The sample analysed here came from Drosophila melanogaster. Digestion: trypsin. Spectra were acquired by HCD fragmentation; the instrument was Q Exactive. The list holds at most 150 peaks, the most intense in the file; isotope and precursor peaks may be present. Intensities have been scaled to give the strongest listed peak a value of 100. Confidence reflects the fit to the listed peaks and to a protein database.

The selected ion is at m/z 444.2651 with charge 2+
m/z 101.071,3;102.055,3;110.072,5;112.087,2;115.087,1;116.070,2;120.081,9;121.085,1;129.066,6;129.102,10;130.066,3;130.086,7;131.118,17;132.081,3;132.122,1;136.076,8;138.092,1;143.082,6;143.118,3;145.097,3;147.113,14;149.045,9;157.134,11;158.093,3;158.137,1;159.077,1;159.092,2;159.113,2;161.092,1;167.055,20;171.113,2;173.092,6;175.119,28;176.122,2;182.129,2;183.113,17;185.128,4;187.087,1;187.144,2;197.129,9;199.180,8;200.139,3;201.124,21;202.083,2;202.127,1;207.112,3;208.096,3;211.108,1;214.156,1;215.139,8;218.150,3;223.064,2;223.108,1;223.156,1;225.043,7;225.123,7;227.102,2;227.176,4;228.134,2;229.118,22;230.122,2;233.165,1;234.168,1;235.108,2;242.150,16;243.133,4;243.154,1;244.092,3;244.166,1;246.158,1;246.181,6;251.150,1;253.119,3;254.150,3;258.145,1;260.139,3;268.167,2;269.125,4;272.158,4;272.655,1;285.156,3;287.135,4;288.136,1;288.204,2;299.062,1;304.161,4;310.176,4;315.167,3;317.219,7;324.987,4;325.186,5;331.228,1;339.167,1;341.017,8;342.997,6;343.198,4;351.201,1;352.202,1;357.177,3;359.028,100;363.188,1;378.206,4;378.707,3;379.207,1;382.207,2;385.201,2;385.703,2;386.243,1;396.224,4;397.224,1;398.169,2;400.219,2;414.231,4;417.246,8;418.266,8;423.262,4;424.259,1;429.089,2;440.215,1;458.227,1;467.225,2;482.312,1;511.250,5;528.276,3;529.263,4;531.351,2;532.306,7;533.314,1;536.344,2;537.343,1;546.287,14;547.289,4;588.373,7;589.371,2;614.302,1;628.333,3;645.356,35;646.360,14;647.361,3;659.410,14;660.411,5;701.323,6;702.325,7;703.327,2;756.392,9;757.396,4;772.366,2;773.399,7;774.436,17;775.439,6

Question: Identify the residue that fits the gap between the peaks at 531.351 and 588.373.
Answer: With a residue mass of 57.021, glycine (G) matches the gap of 57.022.

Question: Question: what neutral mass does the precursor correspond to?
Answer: 886.516 Da, where the mass equals 2 times (m/z − 1.00728).

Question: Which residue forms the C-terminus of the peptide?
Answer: The residue is lysine (K).

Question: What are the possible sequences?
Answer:
- LDAGLTAVK 99%

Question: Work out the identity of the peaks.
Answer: 129.102 y1-H2O+, 130.086 y1-NH3+, 147.113 y1+, 201.124 a2+, 202.127 a2+ isotope, 211.108 b2-H2O+, 229.118 b2+, 230.122 b2+ isotope, 246.181 y2+, 272.158 a3+, 317.219 y3+, 339.167 b4-H2O+, 357.177 b4+, 418.266 y4+, 531.351 y5+, 588.373 y6+, 589.371 y6+ isotope, 659.410 y7+, 660.411 y7+ isotope, 774.436 y8+, 775.439 y8+ isotope

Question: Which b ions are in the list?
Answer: b2 and b4.

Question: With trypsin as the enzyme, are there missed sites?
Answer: There are none.